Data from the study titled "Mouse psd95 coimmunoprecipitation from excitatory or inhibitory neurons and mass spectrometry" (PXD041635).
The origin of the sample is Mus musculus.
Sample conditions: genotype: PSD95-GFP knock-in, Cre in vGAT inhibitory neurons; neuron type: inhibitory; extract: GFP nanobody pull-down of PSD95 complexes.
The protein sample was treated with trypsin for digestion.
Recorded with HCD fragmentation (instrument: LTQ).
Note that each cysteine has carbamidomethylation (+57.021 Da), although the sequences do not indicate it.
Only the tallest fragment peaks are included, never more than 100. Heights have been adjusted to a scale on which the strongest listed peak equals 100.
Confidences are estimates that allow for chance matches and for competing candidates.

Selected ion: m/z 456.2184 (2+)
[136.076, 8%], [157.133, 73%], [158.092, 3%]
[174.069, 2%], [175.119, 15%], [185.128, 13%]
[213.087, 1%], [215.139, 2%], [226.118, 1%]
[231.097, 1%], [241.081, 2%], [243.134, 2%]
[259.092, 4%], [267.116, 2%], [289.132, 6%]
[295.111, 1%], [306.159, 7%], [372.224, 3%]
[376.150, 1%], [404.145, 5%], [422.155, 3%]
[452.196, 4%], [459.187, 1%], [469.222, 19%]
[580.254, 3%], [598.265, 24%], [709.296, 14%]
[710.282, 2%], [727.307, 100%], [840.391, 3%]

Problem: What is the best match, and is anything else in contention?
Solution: AIEEYMR, almost certain, 99%

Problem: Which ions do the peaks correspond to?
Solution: {"175.119": "y1", "306.159": "y2", "469.222": "y3", "598.265": "y4", "727.307": "y5", "840.391": "y6", "185.128": "b2", "158.092": "y1-NH3", "289.132": "y2-NH3", "452.196": "y3-NH3", "580.254": "y4-H2O", "709.296": "y5-H2O", "710.282": "y5-NH3", "157.133": "a2", "215.139": "int(IE-CO)", "231.097": "int(EE-CO)", "241.081": "int(EE-H2O)", "243.134": "int(IE)", "259.092": "int(EE)", "267.116": "int(YM-CO)", "295.111": "int(YM)", "404.145": "int(EEY-H2O)", "422.155": "int(EEY)", "136.076": "immonium Y"}

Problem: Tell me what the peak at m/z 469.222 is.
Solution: The ion y3 accounts for m/z 469.222: the last 3 residues (YMR), charge 1+.